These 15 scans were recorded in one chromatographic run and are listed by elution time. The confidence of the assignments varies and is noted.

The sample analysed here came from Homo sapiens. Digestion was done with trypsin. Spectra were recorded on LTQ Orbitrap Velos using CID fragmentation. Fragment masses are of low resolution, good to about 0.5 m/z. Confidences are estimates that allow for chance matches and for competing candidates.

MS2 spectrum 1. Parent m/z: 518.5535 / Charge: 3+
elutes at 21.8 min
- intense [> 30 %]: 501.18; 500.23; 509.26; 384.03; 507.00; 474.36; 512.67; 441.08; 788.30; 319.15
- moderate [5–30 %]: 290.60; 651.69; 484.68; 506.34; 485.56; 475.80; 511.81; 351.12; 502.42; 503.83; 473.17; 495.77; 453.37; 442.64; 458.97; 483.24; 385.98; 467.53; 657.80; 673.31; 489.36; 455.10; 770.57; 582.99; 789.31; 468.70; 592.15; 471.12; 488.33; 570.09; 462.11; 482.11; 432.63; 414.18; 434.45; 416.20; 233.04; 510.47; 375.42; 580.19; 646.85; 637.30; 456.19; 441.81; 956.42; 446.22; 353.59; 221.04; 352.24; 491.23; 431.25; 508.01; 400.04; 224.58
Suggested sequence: RGHNDGEDSLTHTD [99%]
Formula: C60H92N22O27
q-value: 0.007
Marked peaks: [(473.17, "y4"), (673.31, "y6"), (788.30, "y7"), (351.12, "b3"), (580.19, "b5"), (290.60, "b5(2+)"), (637.30, "b6"), (319.15, "b6(2+)"), (384.03, "b7(2+)"), (441.08, "b8(2+)"), (484.68, "b9(2+)"), (474.36, "b13(3+)"), (512.67, "prec-18(3+)"), (789.31, "y7 13C")]

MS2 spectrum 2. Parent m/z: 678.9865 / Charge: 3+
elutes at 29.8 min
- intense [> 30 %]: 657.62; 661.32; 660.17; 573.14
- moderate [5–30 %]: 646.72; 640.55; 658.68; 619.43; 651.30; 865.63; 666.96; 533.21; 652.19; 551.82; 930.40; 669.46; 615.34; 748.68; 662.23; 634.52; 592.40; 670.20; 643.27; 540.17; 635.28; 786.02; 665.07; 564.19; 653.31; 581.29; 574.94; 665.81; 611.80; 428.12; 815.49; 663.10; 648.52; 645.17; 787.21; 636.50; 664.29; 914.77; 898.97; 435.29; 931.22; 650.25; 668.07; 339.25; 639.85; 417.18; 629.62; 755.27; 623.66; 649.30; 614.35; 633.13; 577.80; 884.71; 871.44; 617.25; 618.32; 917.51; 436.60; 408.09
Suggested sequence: DSDSGLEKM[Oxidation]AIGHHIHDR picked at isotope +1 [99%]
Formula: C83H132N28O30S
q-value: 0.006
Marked peaks: [(540.17, "y4"), (871.44, "y7"), (665.81, "y11(2+)"), (573.14, "y15(3+)"), (640.55, "y17(3+)"), (930.40, "b17(2+)"), (815.49, "y14(2+) or b8-17")]

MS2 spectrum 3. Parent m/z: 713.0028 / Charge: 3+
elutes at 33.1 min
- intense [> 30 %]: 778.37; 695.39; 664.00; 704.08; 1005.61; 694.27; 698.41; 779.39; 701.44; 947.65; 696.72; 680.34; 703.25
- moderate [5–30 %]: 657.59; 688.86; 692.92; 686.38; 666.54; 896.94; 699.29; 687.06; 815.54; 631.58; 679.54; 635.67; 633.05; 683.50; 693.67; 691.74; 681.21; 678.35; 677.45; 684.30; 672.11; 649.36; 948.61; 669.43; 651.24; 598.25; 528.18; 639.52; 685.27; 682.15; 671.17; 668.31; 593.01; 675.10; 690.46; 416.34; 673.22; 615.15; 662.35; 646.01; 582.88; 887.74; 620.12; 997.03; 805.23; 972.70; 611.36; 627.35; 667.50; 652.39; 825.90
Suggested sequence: KDTYEETGLQGHPSQFSGR [99%]
Formula: C91H137N27O33
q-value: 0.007
Marked peaks: [(778.37, "y7"), (686.38, "y13(2+)"), (815.54, "y15(2+)"), (896.94, "y16(2+)"), (947.65, "y17(2+)"), (680.34, "b12(2+)"), (779.39, "y7 13C")]

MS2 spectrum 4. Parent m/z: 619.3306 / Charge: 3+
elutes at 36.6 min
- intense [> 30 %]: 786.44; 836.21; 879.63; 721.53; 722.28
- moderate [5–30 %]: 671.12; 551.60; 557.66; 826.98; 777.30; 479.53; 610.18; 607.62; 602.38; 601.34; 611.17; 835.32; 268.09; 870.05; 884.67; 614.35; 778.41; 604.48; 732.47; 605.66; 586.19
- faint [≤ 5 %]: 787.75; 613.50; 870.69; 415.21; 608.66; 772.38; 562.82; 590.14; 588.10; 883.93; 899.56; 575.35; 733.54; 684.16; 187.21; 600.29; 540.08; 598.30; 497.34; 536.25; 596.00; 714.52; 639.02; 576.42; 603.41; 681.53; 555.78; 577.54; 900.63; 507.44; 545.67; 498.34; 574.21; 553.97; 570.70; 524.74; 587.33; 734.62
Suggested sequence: VSVETIRNPQQQESLK [99%]
Formula: C78H134N24O28
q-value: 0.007
Marked peaks: [(732.47, "y6"), (479.53, "y8(2+)"), (536.25, "y9(2+)"), (614.35, "y10(2+)"), (671.12, "y11(2+)"), (721.53, "y12(2+)"), (835.32, "y14(2+)"), (557.66, "y14(3+)"), (187.21, "b2"), (415.21, "b4"), (899.56, "b8"), (562.82, "b10(2+)"), (601.34, "a6"), (777.30, "y13-18(2+) or y13-17(2+)"), (733.54, "y6 13C"), (900.63, "b8 13C")]

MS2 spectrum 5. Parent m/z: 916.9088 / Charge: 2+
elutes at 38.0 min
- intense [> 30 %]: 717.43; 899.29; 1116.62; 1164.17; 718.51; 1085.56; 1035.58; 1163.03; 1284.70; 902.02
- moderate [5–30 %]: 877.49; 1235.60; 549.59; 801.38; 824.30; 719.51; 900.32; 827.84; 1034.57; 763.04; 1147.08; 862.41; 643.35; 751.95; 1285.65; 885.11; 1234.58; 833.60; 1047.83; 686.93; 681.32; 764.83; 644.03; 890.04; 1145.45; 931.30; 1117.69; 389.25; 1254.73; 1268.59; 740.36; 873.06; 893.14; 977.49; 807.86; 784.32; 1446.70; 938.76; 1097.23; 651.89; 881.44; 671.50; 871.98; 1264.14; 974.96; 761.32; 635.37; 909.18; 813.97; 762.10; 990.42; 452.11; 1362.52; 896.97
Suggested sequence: GGAGEVEAQDSDPAPAFSK [45%]
Marked peaks: [(549.59, "y5"), (717.43, "y7"), (1034.57, "y10"), (1163.03, "y11"), (671.50, "b8"), (1116.62, "b12"), (1284.70, "b14"), (643.35, "a8"), (718.51, "y7 13C"), (1117.69, "b12 13C"), (1285.65, "b14 13C")]

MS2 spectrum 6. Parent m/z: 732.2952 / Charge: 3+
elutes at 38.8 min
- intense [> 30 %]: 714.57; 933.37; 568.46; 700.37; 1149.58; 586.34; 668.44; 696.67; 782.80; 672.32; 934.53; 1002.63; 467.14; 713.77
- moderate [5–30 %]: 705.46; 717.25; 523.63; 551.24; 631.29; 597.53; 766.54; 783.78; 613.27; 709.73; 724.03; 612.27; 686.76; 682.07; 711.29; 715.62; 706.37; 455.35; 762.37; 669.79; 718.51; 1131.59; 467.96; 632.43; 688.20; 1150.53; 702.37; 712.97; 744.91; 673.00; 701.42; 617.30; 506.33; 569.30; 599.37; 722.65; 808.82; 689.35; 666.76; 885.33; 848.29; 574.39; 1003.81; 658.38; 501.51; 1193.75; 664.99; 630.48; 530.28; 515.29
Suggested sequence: TGDEEVNQEFINM[Oxidation]NESDAH [65%]
Marked peaks: [(672.32, "y6"), (933.37, "y8"), (467.14, "y8(2+)"), (597.53, "y10(2+)"), (782.80, "y13(2+)"), (631.29, "b6"), (1149.58, "b10"), (762.37, "b13(2+)"), (613.27, "b6-18"), (934.53, "y8 13C"), (1150.53, "b10 13C")]

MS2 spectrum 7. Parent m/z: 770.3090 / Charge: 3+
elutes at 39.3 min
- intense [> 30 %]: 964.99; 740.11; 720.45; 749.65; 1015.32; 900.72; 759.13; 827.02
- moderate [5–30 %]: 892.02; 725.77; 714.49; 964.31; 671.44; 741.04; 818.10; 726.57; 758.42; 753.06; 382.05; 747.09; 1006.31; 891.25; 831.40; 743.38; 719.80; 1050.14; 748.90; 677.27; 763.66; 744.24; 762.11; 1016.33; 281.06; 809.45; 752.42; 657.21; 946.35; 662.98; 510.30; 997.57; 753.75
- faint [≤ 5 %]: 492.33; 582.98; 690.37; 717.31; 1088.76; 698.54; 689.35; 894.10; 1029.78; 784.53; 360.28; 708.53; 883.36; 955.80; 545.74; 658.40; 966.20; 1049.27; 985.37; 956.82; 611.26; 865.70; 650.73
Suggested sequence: GHNDGEDSLTHTDVSSFQTM[Oxidation]D [90%]
Formula: C92H137N27O41S
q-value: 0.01
Marked peaks: [(382.05, "y3"), (510.30, "y4"), (657.21, "y5"), (831.40, "y7"), (749.65, "y13(2+)"), (690.37, "b13(2+)"), (740.11, "b14(2+)"), (827.02, "b16(2+)"), (900.72, "b17(2+)"), (964.31, "b18(2+)"), (1015.32, "b19(2+)"), (818.10, "b16-18(2+)"), (1006.31, "b19-18(2+) or b19-17(2+)")]

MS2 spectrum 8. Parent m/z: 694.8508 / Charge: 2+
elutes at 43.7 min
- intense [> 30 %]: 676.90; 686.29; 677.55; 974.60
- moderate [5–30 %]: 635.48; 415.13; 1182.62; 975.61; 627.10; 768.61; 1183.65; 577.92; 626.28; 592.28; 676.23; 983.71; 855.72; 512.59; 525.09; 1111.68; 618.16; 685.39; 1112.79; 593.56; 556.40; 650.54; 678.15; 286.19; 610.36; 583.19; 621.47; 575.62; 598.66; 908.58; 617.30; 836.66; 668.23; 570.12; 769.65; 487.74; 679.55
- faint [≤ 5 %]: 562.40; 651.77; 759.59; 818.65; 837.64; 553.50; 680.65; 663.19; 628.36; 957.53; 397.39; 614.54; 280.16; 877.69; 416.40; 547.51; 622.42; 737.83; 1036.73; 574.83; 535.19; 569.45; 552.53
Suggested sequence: IGDEPPKVFQAST [99%]
Formula: C62H97N15O21
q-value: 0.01
Marked peaks: [(553.50, "y5"), (877.69, "y8"), (974.60, "y9"), (552.53, "y10(2+)"), (286.19, "b3"), (415.13, "b4"), (836.66, "b8"), (983.71, "b9"), (1111.68, "b10"), (556.40, "b10(2+)"), (1182.62, "b11"), (957.53, "y9-17"), (397.39, "b4-18"), (818.65, "b8-18"), (635.48, "b12(2+) or y6-17"), (686.29, "prec-18(2+)"), (975.61, "y9 13C"), (1183.65, "b11 13C")]

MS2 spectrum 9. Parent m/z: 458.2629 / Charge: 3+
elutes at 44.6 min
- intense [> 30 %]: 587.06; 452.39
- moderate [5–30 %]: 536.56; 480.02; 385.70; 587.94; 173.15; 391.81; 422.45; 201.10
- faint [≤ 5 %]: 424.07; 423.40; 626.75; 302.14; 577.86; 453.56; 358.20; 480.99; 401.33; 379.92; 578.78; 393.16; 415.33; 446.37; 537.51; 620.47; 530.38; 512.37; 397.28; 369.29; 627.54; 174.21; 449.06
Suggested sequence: SLTINGKEQ[Deamidated]LLR [70%]; SLTIN[Deamidated]GKEQLLR [25%]
Same sequence; the site is what is uncertain.
Marked peaks (best match): [(480.02, "y8(2+)"), (536.56, "y9(2+)"), (587.06, "y10(2+)"), (391.81, "y10(3+)"), (201.10, "b2"), (302.14, "b3"), (422.45, "b8(2+)"), (577.86, "y10-18(2+)"), (173.15, "a2"), (452.39, "prec-18(3+)")]

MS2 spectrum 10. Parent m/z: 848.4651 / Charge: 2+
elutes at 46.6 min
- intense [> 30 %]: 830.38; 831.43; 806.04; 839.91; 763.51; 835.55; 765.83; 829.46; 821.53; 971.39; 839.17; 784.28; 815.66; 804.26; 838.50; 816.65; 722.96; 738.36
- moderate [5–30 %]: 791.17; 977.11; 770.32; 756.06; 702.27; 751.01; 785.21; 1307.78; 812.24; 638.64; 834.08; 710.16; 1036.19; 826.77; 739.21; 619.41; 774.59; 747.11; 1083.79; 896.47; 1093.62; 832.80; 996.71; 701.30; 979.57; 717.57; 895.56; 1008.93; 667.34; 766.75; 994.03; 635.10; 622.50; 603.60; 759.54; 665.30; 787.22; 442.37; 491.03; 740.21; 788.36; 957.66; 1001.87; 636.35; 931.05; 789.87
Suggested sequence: SYRSEDKILTIEIK picked at isotope +1 [98%]
Formula: C75H127N19O25
Marked peaks: [(603.60, "y5"), (829.46, "y7"), (957.66, "y8"), (722.96, "y12(2+)"), (738.36, "b6"), (979.57, "b8"), (839.17, "prec-18(2+)"), (839.91, "prec-17(2+)")]

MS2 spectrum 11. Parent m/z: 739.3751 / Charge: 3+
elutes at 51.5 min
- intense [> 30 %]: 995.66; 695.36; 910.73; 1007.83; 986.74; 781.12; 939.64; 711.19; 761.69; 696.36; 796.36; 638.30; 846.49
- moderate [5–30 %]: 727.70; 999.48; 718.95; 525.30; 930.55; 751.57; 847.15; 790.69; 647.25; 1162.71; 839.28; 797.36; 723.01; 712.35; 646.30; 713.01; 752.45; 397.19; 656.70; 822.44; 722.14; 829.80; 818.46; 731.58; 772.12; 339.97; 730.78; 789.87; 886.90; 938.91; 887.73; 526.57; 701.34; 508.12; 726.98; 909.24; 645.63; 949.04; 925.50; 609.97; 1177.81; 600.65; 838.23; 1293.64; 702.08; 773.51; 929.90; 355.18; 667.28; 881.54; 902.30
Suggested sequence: LILSLDKDTYEETGLQGHPS [99%]
Formula: C97H154N24O35
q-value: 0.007
Marked peaks: [(397.19, "y4"), (525.30, "y5"), (638.30, "y6"), (695.36, "y7"), (796.36, "y8"), (925.50, "y9"), (995.66, "y18(2+)"), (999.48, "b9"), (1162.71, "b10"), (646.30, "b11(2+)"), (711.19, "b12(2+)"), (761.69, "b13(2+)"), (789.87, "b14(2+)"), (846.49, "b15(2+)"), (910.73, "b16(2+)"), (1007.83, "b18(2+)"), (881.54, "b8-17"), (902.30, "b16-17(2+)"), (781.12, "y14(2+) or b14-18(2+)"), (929.90, "y17-18(2+) or b17-18(2+)"), (938.91, "y17(2+) or b17(2+)"), (696.36, "y7 13C"), (797.36, "y8 13C")]

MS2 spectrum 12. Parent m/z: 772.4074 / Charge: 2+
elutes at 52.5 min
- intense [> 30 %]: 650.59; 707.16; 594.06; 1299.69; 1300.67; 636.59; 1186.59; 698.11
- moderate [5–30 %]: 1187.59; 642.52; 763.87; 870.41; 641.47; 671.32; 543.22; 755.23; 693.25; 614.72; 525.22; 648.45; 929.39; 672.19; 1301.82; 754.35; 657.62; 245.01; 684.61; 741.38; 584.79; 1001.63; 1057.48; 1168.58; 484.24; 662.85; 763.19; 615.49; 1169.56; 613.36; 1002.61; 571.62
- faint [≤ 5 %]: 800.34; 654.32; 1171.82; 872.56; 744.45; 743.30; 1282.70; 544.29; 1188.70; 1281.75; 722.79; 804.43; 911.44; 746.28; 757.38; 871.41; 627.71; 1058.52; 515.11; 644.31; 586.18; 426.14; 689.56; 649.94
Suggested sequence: EAATAVEQEKEILL [99%]
Formula: C67H114N16O25
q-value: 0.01
Marked peaks: [(245.01, "y2"), (744.45, "y6"), (872.56, "y7"), (1001.63, "y8"), (1171.82, "y10"), (636.59, "y11(2+)"), (543.22, "b6"), (800.34, "b8"), (929.39, "b9"), (1057.48, "b10"), (1186.59, "b11"), (594.06, "b11(2+)"), (1299.69, "b12"), (650.59, "b12(2+)"), (707.16, "b13(2+)"), (426.14, "b5-18"), (525.22, "b6-18"), (654.32, "b7-18"), (911.44, "b9-18"), (1168.58, "b11-18"), (1281.75, "b12-18"), (1282.70, "b12-17"), (641.47, "b12-18(2+)"), (644.31, "a7"), (544.29, "b6 13C"), (1002.61, "y8 13C"), (1058.52, "b10 13C"), (1187.59, "b11 13C"), (1300.67, "b12 13C")]

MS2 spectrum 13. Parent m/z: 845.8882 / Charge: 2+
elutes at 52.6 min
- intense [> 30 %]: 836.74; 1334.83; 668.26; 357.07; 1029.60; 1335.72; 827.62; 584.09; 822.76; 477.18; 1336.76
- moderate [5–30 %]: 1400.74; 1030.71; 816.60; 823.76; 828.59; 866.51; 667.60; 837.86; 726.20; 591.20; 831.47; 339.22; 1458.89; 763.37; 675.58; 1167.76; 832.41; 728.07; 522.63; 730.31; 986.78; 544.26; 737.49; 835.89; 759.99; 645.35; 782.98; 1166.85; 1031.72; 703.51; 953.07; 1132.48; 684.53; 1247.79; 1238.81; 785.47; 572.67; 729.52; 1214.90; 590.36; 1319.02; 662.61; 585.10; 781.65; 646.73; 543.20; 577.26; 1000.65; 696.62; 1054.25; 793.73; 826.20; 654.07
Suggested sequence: PGSDPAHYEFLWGSK [99%]
Formula: C79H107N19O23
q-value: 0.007
Marked peaks: [(477.18, "y4"), (590.36, "y5"), (737.49, "y6"), (866.51, "y7"), (1029.60, "y8"), (1166.85, "y9"), (584.09, "y9(2+)"), (1334.83, "y11"), (668.26, "y11(2+)"), (357.07, "b4"), (1400.74, "b12"), (339.22, "b4-18"), (836.74, "prec-18(2+)"), (1030.71, "y8 13C"), (1335.72, "y11 13C")]

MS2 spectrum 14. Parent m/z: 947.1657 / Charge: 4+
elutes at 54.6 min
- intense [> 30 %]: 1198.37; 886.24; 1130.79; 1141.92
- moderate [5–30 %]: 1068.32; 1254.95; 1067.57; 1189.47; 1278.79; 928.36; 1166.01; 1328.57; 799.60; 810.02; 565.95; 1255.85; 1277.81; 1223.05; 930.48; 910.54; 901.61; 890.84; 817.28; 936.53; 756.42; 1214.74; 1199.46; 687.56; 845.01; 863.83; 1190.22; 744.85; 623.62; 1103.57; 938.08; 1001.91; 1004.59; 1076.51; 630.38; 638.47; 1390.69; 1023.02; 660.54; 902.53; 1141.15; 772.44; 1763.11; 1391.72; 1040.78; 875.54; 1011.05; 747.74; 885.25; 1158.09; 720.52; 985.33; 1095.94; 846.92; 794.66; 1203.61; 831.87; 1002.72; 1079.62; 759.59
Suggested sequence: KTGDEEVNQEFINM[Oxidation]NESDAHAFDEEWQ[Deamidated]SEVLK [35%]; KTGDEEVNQEFIN[Deamidated]M[Oxidation]NESDAHAFDEEWQSEVLK [20%]; KTGDEEVNQEFINM[Oxidation]NESDAHAFDEEWQSEVLK picked at isotope +1 [20%]; KTGDEEVNQEFINM[Oxidation]N[Deamidated]ESDAHAFDEEWQSEVLK [5%]
Marked peaks (best match): [(890.84, "y7"), (810.02, "y13(2+)"), (1011.05, "y17(2+)"), (1068.32, "y18(2+)"), (1141.92, "y19(2+)"), (1198.37, "y20(2+)"), (799.60, "y20(3+)"), (886.24, "y22(3+)"), (660.54, "b6"), (759.59, "b7"), (1130.79, "b10"), (565.95, "b10(2+)"), (1277.81, "b11"), (1390.69, "b12"), (687.56, "y6-17"), (1391.72, "b12 13C")]

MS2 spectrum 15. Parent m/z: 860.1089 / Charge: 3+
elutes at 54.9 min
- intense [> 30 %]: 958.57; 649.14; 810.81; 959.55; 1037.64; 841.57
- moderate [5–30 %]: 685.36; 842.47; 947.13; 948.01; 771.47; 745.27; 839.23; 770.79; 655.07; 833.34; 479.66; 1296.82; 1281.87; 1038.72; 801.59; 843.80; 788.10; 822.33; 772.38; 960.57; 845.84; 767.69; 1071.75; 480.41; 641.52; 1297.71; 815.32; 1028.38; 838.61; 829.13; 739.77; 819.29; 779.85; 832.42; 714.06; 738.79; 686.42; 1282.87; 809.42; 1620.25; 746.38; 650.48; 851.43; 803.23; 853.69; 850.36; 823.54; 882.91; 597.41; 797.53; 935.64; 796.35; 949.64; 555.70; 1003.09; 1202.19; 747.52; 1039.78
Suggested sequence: KAGSVELPAPSPM[Oxidation]PQLPPDTLEMR picked at isotope +1 [90%]
Formula: C112H185N29O36S2
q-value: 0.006
Marked peaks: [(958.57, "y8"), (1071.75, "y9"), (1296.82, "y11"), (770.79, "y13(2+)"), (947.13, "y17(2+)"), (685.36, "b7"), (853.69, "b9"), (1037.64, "b11"), (1281.87, "b13"), (641.52, "b13(2+)"), (810.81, "b16(2+)"), (1202.19, "b23(2+)"), (801.59, "b16-18(2+)"), (649.14, "y11(2+) or y5"), (686.42, "b7 13C"), (959.55, "y8 13C"), (1038.72, "b11 13C"), (1282.87, "b13 13C"), (1297.71, "y11 13C")]